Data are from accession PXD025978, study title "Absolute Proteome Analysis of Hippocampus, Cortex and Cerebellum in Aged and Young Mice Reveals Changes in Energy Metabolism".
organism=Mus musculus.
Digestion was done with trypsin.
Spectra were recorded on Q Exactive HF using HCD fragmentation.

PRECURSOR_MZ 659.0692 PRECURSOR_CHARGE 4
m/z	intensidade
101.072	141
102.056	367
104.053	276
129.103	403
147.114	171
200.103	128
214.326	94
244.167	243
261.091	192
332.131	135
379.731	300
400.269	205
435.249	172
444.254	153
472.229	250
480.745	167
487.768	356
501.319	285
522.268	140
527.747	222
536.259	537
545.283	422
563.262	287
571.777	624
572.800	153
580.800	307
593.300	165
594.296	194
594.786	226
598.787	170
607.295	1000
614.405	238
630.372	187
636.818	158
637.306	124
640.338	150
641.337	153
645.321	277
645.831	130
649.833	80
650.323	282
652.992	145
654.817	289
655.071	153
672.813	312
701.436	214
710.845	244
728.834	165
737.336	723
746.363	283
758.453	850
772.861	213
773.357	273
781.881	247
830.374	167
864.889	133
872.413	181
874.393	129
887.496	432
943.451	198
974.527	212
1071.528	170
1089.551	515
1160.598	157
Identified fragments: 147.114 y1 | 244.167 y2 | 400.269 y3 | 501.319 y4 | 614.405 y5 | 701.436 y6 | 758.453 y7 | 379.731 y7(2+) | 887.496 y8 | 444.254 y8(2+) | 974.527 y9 | 487.768 y9(2+) | 1089.551 y10 | 545.283 y10(2+) | 1160.598 y11 | 580.800 y11(2+) | 645.321 y12(2+) | 710.845 y13(2+) | 746.363 y14(2+) | 781.881 y15(2+) | 594.786 y22(4+) | 872.413 b7 | 943.451 b8 | 472.229 b8(2+) | 536.259 b9(2+) | 571.777 b10(2+) | 607.295 b11(2+) | 672.813 b12(2+) | 737.336 b13(2+) | 772.861 b14(2+) | 830.374 b15(2+) | 129.103 y1-H2O | 435.249 y8-H2O(2+) | 636.818 y12-NH3(2+) | 773.357 y15-NH3(2+) | 527.747 b9-NH3(2+) | 563.262 b10-NH3(2+) | 598.787 b11-NH3(2+) | 728.834 b13-NH3(2+) | 864.889 b16-H2O(2+) | 654.817 parent-NH3(4+) | 200.103 internal AQ | 261.091 internal ME | 332.131 internal AME | 101.072 immonium Q | 102.056 immonium E | 104.053 immonium M | 655.071 parent-NH3(4+) 13C
Proposed sequence: KEEREAEAQAAMEAN(+0.98)SEGSLTRPK [99%]
Modified residues: deamidation on N15
Calculated mass: 2632.2399 Da
Precursor error: +3.0 ppm
Share of listed intensity explained: 85%
Bonds covered: 18 of 23
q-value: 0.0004
Protein match: Complexin-1 (Cplx1, P63040)
Protein's organism: Mus musculus
Measured neutral mass: 2632.248 Da
Order not shown by the fragments: K1-E2, E3-E7